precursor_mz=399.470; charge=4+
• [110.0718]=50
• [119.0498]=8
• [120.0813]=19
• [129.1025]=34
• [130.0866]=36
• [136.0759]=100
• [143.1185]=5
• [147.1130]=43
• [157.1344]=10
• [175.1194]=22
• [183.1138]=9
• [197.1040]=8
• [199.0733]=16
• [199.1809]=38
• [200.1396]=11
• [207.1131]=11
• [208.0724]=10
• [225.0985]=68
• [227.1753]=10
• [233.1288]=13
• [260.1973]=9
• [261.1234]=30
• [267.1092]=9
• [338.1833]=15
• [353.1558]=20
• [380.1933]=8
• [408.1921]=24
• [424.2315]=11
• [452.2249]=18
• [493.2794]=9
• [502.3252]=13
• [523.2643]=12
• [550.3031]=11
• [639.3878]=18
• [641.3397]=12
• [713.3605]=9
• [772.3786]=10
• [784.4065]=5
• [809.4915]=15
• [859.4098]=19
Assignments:
y1	147.1130
y2	260.1973
y4	502.3252
y5	639.3878
y7	809.4915
y1-18	129.1025
y1-17	130.0866
int LHE	380.1933
int LHEL	493.2794
imm(H)	110.0718
imm(Y)	136.0759
Proposed peptide: VSHQ(deam)VAYGLHELLK - moderate; alternatively VSHQVAYGLHELLK with an M+1 precursor - very low
The 1 Da shift has two readings: isotope or deamidation.
Protein match: Golgi-specific brefeldin A-resistance guanine nucleotide exchange factor 1 (GBF1, Q92538) | Protein positions: 1239-1252 | Taxon: Homo sapiens | Measured neutral mass: 1593.851 Da

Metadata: Biological source: Homo sapiens. Experimental condition: strain: HEK293T; material: cells; method: Q Exactive, data-dependent MS/MS. Cleavage enzyme: trypsin. The peptide ions were fragmented by HCD.